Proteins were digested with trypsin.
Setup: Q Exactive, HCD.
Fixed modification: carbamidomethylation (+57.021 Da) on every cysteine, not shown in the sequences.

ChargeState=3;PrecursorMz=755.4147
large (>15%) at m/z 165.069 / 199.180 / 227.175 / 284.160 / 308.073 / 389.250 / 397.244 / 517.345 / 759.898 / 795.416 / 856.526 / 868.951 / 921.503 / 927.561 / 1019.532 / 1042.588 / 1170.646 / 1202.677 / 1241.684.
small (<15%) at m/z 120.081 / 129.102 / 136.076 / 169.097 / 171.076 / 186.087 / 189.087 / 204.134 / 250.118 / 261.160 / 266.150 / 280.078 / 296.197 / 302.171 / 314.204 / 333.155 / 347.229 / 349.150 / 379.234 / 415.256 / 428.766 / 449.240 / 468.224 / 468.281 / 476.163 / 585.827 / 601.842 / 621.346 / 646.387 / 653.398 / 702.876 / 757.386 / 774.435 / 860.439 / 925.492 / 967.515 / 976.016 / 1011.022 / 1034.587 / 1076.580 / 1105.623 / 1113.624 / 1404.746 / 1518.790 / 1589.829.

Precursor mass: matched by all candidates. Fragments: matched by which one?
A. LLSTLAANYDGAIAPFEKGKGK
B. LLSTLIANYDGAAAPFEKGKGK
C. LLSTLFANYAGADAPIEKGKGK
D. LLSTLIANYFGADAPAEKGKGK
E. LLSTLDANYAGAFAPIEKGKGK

It's C: LLSTLFANYAGADAPIEKGKGK.

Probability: 99%
Ions assigned:
a2	199.180
y12	1170.646
b2	227.175
y8	856.526
y13	1241.684
y17++	868.951
y20++	1019.532
y9	927.561
int(LST-H2O)	284.160
y16++	795.416
y4	389.250
y10	1042.588
b4-H2O	397.244
y15++	759.898
y5	517.345
Imm-F	120.081
y18++	925.492
int(FAN)	333.155
y13++	621.346
y14	1404.746
int(ANY)	349.150
Imm-Y	136.076
int(LST)	302.171
y6	646.387
y1-H2O	129.102
y19++	976.016
y11	1113.624
y2	204.134
y15	1518.790
int(AP)	169.097
y14++	702.876
y8++	428.766
y20-NH3++	1011.022
b4	415.256
int(PIEK)	468.281
y16	1589.829
b3	314.204
int(LF)	261.160
y17-NH3++	860.439
y12++	585.827
int(AN)	186.087
int(ST)	189.087
int(ST-H2O)	171.076
int(STLF)	449.240
b10-H2O	1076.580
b3-H2O	296.197
int(PIEKGK)	653.398